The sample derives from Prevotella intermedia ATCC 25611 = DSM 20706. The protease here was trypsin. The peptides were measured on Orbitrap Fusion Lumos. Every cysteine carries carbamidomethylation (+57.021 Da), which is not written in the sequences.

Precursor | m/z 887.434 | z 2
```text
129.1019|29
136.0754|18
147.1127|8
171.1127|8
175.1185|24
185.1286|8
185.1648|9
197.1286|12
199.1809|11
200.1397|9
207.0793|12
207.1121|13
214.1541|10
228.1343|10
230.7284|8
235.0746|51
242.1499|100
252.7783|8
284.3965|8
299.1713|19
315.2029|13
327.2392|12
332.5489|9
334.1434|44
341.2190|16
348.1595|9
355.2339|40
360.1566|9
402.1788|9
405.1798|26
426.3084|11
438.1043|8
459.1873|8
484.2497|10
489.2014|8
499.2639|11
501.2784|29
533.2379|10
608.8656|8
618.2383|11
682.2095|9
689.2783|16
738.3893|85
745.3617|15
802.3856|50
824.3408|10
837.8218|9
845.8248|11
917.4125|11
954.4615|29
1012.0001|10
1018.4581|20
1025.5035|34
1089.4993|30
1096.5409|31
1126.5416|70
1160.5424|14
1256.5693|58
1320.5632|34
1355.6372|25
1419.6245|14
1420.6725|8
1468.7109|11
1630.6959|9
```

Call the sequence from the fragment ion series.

Precursor m/z 887.434, charge 2+, neutral mass 1772.853 Da.

y ions, from the C-terminus, starting at water plus a proton (19.018):
y1 175.1185: +156.1007 = R
y 501.2784: +326.1599 = unidentified residues
y 745.3617: +244.0833 = perhaps D + E, or M(+15.99) + P (order unknown)
y 802.3856: +57.0239 = G
y 917.4125: +115.0269 = D
y 1018.4581: +101.0456 = T
y 1089.4993: +71.0412 = A
y 1160.5424: +71.0431 = A
y 1320.5632: +160.0208 = C(+57.02)
y 1419.6245: +99.0613 = V
From the end of the y ladder to the whole peptide (MH+): 354.24 = unidentified residues

From the N-terminus, the b series, with one proton (1.007) as its origin:
b 242.1499: +241.1426 = perhaps L/I + Q (order unknown)
b 355.2339: +113.0840 = L/I
b 1126.5416: +771.3077 = unidentified residues

b 1126.5416 plus y 745.3617 differs from the neutral mass plus two protons by 97.04 = P
b 1126.5416 plus y 501.2784 differs from the neutral mass plus two protons by 147.05 = M(+15.99)

Reading, N- to C-terminus: {241.1426}LVCAATDGPM(+15.99){326.1599}R (unresolved stretches are given as masses). Each L may be isoleucine.

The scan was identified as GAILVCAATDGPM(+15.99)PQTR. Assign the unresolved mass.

GAI weighs 241.143, for the gap of 241.1426.
PQT weighs 326.159, for the gap of 326.1599.
Total: 1772.855 Da calculated, 1772.853 Da from the precursor.

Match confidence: high
Next best: GAILVCAATDGP(+15.99)MPQTR, very low
Peaks accounted for for the leading candidate:
175.1185  y_1
501.2784  y_4
745.3617  y_6
802.3856  y_7
917.4125  y_8
1018.4581  y_9
1089.4993  y_10
1160.5424  y_11
1320.5632  y_12
1419.6245  y_13
242.1499  b_3
355.2339  b_4
1126.5416  b_12
484.2497  y_4-NH3
1025.5035  y_10-CH4SO
1096.5409  y_11-CH4SO
1256.5693  y_12-CH4SO
1355.6372  y_13-CH4SO
1468.7109  y_14-CH4SO
738.3893  b_8-H2O
954.4615  b_10-H2O
214.1541  a_3
327.2392  a_4
185.1286  internal AI
402.1788  internal VCAA